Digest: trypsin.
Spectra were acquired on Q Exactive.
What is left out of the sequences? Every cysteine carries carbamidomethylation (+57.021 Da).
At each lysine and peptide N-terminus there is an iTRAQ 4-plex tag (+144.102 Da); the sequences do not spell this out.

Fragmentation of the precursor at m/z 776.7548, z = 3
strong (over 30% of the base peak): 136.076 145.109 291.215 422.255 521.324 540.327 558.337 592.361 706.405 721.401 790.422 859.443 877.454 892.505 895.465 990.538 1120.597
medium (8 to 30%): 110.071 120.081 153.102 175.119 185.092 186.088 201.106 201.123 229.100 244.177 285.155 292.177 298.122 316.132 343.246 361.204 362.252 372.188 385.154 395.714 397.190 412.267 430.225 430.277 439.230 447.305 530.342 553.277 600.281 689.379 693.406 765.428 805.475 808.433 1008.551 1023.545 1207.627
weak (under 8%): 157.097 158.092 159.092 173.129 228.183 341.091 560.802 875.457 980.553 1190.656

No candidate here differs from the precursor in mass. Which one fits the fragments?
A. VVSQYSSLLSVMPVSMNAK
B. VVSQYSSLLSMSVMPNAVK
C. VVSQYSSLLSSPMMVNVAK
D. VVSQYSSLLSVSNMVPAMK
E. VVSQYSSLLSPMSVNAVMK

E, peptide VVSQYSSLLSPMSVNAVMK.

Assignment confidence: 0.99
Marked peaks: y1 (291.22); y2 (422.26); y3 (521.32); y4 (592.36); y5 (706.41); y6 (805.48); y7 (892.51); y8 (1023.55); y9 (1120.60); y9 2+ (560.80); y10 (1207.63); b1 (244.18); b2 (343.25); b3 (430.28); b4 (558.34); b5 (721.40); b6 (808.43); b7 (895.47); b8 (1008.55); y5-NH3 (689.38); b3-H2O (412.27); b4-H2O (540.33); b6-H2O (790.42); b7-H2O (877.45); b8-H2O (990.54); b10-H2O (1190.66); a4 (530.34); a5 (693.41); a8 (980.55); internal SP-CO (157.10); internal NA-CO (158.09); internal SL-CO (173.13); internal SP (185.09); internal NA (186.09); internal PM-CO (201.11); internal SL (201.12); internal PM (229.10); internal VNA (285.16); internal SPM-H2O (298.12); internal SPM (316.13); internal SVNA (372.19); internal PMSVNA (600.28); imm. Y (136.08); cleaved tag (145.11)